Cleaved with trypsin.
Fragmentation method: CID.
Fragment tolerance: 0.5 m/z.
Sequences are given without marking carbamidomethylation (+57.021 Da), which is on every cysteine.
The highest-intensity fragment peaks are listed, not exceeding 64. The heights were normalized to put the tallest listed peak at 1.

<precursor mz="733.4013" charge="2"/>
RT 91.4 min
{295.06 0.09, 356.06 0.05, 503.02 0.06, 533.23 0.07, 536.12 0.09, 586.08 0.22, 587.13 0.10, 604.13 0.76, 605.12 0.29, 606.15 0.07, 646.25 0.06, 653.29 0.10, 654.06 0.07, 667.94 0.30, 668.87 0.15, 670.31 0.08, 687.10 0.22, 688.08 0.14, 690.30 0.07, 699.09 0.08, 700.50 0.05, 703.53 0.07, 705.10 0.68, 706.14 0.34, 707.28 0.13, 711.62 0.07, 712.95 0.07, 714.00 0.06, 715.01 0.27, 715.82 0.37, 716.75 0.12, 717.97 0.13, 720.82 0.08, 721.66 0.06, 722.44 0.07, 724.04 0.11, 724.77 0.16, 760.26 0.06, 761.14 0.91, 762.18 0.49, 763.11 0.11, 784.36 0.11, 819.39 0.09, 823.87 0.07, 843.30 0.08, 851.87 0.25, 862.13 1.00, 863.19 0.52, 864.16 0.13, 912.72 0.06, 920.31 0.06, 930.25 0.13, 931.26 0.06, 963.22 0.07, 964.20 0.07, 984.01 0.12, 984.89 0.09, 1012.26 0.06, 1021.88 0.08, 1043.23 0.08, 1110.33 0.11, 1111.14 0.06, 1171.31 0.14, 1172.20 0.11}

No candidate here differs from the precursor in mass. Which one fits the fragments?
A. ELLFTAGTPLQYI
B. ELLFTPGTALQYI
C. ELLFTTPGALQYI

C; ELLFTTPGALQYI. Counting the matched b and y ions gives 11 for A, 11 for B and 13 for C.

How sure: high, 99%
Interpreted peaks: 295.06 = y2 | 356.06 = b3 | 503.02 = b4 | 536.12 = y4 | 586.08 = b5-H2O | 587.13 = b5-H2O 13C | 604.13 = b5 | 605.12 = b5 13C | 687.10 = b6-H2O | 705.10 = b6 | 706.14 = b6 13C | 724.04 = prec-H2O++ | 761.14 = y7 | 762.18 = y7 13C | 862.13 = y8 | 863.19 = y8 13C | 930.25 = b9 | 931.26 = b9 13C | 963.22 = y9 | 1043.23 = b10 | 1110.33 = y10 | 1111.14 = y10 13C | 1171.31 = b11 | 1172.20 = b11 13C